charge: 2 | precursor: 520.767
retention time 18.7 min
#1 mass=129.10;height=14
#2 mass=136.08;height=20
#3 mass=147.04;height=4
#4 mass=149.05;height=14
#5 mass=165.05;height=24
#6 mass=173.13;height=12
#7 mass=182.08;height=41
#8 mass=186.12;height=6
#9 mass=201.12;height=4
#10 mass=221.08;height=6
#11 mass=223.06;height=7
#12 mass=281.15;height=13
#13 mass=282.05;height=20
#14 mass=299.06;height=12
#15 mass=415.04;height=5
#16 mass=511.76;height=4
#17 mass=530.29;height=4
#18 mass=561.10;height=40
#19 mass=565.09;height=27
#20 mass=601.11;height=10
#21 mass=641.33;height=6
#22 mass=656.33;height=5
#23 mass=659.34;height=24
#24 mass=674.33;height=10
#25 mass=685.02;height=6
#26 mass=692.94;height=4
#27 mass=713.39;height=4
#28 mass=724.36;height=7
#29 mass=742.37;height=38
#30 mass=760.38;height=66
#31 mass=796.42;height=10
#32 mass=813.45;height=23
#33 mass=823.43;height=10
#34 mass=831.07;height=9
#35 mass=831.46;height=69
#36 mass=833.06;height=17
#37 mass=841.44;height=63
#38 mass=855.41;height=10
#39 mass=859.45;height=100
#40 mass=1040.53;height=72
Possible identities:
  GKKDTETVY (confidence 0.99)
Modifications: none; Chemical formula: C45H73N11O17; Explained intensity: 66%; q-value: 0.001; Species: Homo sapiens; Measured neutral mass: 1039.519 Da; Order not shown by the fragments: G1-K2, K3-T5
Fragment annotation:
- 859.45: b8
- 1040.53: precursor
- 831.46: a8
- 760.38: b7
- 841.44: b8-H2O
- 182.08: y1
- 742.37: b7-H2O
- 659.34: b6
- 136.08: immonium Y
- 281.15: y2
- 173.13: internal-TV-CO
- 855.41: y7
- 186.12: b2
- 641.33: b6-H2O
- 530.29: b5
- 511.76: precursor-H2O²⁺
- 201.12: internal-TV

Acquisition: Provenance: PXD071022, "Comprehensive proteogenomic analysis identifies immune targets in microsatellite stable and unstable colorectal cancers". The sample derives from Homo sapiens. Experimental condition: material: primary tumor tissue (colon); clinical group: colorectal adenocarcinoma; extract: HLA class I peptides (W6/32 immunoprecipitation). No enzymatic digestion preceded the measurement of these peptides. MS used: Orbitrap Ascend.